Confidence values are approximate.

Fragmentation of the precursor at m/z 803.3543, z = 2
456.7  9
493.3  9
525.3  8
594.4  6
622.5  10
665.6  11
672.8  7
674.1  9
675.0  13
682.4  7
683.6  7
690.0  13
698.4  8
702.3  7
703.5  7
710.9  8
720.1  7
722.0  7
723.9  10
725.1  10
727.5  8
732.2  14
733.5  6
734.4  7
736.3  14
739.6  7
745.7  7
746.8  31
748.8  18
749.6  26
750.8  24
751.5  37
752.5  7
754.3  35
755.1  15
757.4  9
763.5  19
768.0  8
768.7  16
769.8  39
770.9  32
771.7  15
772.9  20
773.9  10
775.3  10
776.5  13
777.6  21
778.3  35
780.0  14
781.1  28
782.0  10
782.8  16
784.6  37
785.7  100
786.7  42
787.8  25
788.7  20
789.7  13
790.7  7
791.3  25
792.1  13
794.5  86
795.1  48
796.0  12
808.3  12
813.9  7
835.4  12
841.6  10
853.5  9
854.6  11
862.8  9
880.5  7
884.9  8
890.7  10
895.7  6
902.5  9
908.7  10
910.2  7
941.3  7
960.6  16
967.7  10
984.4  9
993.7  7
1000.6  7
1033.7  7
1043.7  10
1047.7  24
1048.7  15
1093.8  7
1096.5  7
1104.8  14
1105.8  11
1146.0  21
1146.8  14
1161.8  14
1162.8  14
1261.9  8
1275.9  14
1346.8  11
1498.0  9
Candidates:
#1 QMANGGPAQEEMQSK [confident, 99%]
Mass error: +1.1 ppm
Intensity explained: 19%
Bond coverage: 10 of 14
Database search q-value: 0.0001
Neutral mass: 1604.694 Da
Order not fixed by the main ion series: P7-A8, M12-K15
Peaks accounted for:
493.3	y4
622.5	y5
674.1	y13++
727.5	b8
734.4	y6-NH3
739.6	y14++
751.5	y6
752.5	y6 M+1
794.5	prec-H2O++
984.4	b10
1047.7	y9
1048.7	y9 M+1
1096.5	b11-NH3
1104.8	y10
1105.8	y10 M+1
1161.8	y11
1275.9	y12
1346.8	y13

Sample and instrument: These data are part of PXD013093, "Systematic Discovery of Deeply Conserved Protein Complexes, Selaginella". The material is from Selaginella moellendorffii. Experimental condition: run type: fraction series; material: green tissue; extract: native protein extract, size exclusion chromatography; fraction: SEC fraction 26. Protease used: trypsin. Instrument of acquisition: Orbitrap Fusion Lumos. The fragment scans are low resolution (about ±0.5 m/z).